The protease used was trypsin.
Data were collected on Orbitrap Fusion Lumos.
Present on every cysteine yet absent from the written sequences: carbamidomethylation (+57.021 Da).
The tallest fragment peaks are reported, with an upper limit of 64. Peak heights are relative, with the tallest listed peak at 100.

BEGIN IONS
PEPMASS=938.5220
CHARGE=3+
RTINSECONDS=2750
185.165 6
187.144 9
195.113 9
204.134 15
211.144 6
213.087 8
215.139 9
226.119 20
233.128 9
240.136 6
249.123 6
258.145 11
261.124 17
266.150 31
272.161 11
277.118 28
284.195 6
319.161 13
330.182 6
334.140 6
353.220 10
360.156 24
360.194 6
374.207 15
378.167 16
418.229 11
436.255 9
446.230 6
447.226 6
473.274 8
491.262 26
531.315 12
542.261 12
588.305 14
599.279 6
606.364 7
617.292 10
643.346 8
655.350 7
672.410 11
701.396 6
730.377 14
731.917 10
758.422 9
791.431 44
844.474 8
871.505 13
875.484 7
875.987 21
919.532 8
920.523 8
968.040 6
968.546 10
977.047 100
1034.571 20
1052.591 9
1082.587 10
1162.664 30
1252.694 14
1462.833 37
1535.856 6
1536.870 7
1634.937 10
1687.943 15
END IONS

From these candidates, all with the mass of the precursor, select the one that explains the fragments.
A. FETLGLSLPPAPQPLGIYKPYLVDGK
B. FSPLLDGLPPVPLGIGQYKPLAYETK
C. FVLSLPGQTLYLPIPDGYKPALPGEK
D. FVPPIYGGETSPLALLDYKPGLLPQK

Option: A; peptide: FETLGLSLPPAPQPLGIYKPYLVDGK. Looking at matched b and y ions, we get 15 for A, 1 for B, 1 for C and 0 for D.

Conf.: confident, 99%
Interpreted peaks: y18^2+ at 977.047 | y7 at 791.431 | y13 at 1462.833 | int. PPA at 266.150 | b2 at 277.118 | int. PPAPQ at 491.262 | b3-18 at 360.156 | int. PQ at 226.119 | int. PY at 261.124 | b3 at 378.167 | y15 at 1687.943 | y2 at 204.134 | int. PYL at 374.207 | b7-18 at 730.377 | y11 at 1252.694 | int. PYLVD at 588.305 | y3 at 319.161 | y5 at 531.315 | int. TLG at 272.161 | int. GLS at 258.145 | y4 at 418.229 | int. PLGIYK at 672.410 | y9 at 1082.587 | y13^2+ at 731.917 | y18-18^2+ iso1 at 968.546 | int. TL at 215.139 | int. PY-28 at 233.128 | int. PQPL at 436.255 | int. PP at 195.113 | int. TL-28 at 187.144 | int. PYLV at 473.274 | y15^2+ at 844.474 | y8 at 919.532 | b6-18 at 643.346 | int. PQPLGI at 606.364 | int. LP at 211.144 | a2 at 249.123 | y18-18^2+ at 968.040 | int. GLS-18 at 240.136 | int. LGL at 284.195